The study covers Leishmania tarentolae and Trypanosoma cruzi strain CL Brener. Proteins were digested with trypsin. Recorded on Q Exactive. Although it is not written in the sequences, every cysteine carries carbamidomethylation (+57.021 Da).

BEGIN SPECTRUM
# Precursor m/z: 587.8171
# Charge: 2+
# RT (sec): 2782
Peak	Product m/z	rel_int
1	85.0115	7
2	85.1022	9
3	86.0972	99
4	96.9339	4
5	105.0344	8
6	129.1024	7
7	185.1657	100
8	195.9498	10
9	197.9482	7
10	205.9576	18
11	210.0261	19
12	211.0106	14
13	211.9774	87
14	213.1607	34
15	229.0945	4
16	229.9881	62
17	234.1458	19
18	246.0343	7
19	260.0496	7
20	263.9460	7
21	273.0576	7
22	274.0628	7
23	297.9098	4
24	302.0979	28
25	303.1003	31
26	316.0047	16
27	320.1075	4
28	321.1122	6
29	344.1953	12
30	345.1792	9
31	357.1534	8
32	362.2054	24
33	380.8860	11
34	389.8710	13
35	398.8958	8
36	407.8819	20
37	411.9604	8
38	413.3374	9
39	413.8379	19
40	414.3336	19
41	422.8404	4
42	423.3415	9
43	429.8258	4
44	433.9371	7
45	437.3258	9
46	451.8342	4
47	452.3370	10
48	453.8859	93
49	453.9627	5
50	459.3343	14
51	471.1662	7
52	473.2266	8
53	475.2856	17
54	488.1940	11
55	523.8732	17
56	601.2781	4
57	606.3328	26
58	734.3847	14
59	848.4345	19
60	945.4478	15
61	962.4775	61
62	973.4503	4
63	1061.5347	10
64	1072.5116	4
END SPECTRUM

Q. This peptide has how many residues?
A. Residues: 10.

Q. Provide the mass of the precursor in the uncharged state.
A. (m/z − 1.00728) × 2 = 1173.620 Da.

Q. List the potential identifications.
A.
  IVNNQMIQSK | 99%

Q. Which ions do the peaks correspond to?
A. 185.1657 a2; 86.0972 immonium L/I; 962.4775 y8; 213.1607 b2; 606.3328 y5; 362.2054 y3; 234.1458 y2; 848.4345 y7; 475.2856 y4; 945.4478 y8-NH3; 734.3847 y6; 344.1953 y3-H2O; 488.1940 internal NNQM; 1061.5347 y9; 345.1792 y3-NH3; 473.2266 y8-NH3++; 357.1534 internal NNQ; 129.1024 y1-H2O

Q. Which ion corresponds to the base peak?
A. That peak, m/z 185.1657, is a2: the first 2 residues (IV), charge 1+, minus CO.

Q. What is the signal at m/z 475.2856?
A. That's y4 at m/z 475.2856, in other words the last 4 residues (IQSK), charge 1+.